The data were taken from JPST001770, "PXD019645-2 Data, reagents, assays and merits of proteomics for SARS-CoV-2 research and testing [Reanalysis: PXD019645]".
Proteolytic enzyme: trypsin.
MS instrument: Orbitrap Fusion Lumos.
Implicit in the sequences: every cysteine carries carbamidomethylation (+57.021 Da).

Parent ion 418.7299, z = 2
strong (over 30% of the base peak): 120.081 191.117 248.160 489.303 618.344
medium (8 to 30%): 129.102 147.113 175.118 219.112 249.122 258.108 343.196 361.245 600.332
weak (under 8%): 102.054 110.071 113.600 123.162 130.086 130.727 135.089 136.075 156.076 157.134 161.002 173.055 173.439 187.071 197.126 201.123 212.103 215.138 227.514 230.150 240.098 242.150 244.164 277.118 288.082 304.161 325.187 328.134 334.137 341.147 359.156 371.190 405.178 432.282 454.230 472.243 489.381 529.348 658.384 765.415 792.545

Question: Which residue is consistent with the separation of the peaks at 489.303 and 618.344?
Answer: For a gap of 129.041, the match is glutamate (E), with residue mass 129.043.

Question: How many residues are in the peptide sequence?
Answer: Length: 8 residues.

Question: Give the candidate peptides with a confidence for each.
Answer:
#1 AFEGAITK, 99%

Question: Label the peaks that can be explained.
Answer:
ion	m/z
imm F	120.081
a_2	191.117
y_6	618.344
y_2	248.160
y_5	489.303
internal EGA	258.108
b_2	219.112
y_6-H2O	600.332
internal GAIT	343.196
y_1-H2O	129.102
y_1	147.113
y_3	361.245
internal FE-CO	249.122
y_2-H2O	230.150
y_7	765.415
internal EG	187.071
internal IT	215.138
internal FEG	334.137
internal GAI	242.150
internal EGA-H2O	240.098
y_1-NH3	130.086
imm E	102.054
y_4	432.282
internal FE	277.118
internal EGAI	371.190
b_4	405.178
internal IT-H2O	197.126

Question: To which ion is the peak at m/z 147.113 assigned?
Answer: m/z 147.113 is identified as y_1, representing the last residue (K), charge 1+.

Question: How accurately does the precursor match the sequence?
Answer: The mass error is +1.5 ppm, as the calculated m/z is 418.7293.